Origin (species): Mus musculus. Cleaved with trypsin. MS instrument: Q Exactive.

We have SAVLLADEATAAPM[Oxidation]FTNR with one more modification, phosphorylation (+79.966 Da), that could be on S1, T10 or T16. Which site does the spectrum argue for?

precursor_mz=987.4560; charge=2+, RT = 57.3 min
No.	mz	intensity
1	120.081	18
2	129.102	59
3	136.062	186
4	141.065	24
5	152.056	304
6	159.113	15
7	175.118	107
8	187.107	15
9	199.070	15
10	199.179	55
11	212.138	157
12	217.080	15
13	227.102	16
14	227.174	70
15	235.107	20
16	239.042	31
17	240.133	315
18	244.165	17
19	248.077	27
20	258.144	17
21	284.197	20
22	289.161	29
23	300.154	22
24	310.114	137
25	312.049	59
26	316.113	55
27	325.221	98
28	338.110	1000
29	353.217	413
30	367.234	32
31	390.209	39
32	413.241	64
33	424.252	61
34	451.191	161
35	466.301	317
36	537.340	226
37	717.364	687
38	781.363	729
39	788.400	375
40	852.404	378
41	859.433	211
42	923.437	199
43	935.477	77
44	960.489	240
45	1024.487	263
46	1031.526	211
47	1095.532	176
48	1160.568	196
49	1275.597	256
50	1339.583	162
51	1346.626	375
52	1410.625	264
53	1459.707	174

The site is S1, and the peptide is written S[Phospho]AVLLADEATAAPM[Oxidation]FTNR. S1 fits b3 at 338.110, y9 at 1024.487 and y13 at 1410.625; the alternative, T10, fails to. The observation of b3 at 338.110, y6 at 781.363 and y7 at 852.404 is consistent with S1 and inconsistent with T16.

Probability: 0.99
Assigned peaks: imm(F) 120.081, b2-98 141.065, y1 175.118, int LL-28 199.179, int LL 227.174, b2 239.042, b3-98 240.133, int AVL 284.197, y2 289.161, int LAD 300.154, a3 310.114, int ADE 316.113, b3 338.110, b4-98 353.217, y3 390.209, int LLAD 413.241, b4 451.191, b5-98 466.301, b6-98 537.340, y6-64 717.364, y6 781.363, y7-64 788.400, y7 852.404, y16-18^2 859.433, y8 923.437, y9-64 960.489, y9 1024.487, y10-64 1031.526, y10 1095.532, y11-64 1160.568, y12-64 1275.597, y12 1339.583, y13-64 1346.626, y13 1410.625, y14-64 1459.707